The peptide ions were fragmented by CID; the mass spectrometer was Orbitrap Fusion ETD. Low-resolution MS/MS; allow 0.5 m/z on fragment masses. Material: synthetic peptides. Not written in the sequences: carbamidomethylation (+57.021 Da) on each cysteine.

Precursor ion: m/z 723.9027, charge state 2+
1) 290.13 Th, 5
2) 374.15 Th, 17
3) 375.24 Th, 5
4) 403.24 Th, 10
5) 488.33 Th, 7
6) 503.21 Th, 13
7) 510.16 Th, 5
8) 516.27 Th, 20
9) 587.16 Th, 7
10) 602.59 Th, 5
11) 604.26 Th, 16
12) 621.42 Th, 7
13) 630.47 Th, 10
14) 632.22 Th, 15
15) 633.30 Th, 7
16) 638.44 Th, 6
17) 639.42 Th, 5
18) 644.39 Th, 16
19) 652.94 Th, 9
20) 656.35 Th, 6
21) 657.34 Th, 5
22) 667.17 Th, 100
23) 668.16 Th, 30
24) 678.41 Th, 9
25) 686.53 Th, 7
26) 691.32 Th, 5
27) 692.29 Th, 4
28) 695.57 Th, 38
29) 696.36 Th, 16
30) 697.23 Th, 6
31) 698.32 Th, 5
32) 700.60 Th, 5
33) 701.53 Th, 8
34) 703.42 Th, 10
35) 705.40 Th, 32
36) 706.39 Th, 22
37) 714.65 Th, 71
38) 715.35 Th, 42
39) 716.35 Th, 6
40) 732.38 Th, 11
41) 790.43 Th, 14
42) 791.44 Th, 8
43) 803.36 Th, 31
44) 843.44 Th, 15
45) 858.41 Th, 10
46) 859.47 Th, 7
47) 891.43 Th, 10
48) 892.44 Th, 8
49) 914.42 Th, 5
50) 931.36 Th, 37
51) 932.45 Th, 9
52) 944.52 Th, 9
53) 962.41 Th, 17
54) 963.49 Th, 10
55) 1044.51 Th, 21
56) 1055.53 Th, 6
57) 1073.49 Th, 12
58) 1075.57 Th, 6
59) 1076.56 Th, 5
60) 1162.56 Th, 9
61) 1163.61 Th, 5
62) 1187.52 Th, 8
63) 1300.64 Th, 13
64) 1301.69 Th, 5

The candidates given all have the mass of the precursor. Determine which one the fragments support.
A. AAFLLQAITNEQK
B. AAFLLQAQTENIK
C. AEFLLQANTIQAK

Option B: AAFLLQAQTENIK.

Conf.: secure, 99%
Peak assignments:
374.15 y3
503.21 y4
604.26 y5
732.38 y6
803.36 y7
931.36 y8
1044.51 y9
652.94 y11^2
290.13 b3
403.24 b4
516.27 b5
644.39 b6
843.44 b8
944.52 b9
1073.49 b10
1187.52 b11
1300.64 b12
587.16 y5-NH3
914.42 y8-NH3
1055.53 b10-H2O
488.33 a5
714.65 p-H2O^2
932.45 y8 13C
1301.69 b12 13C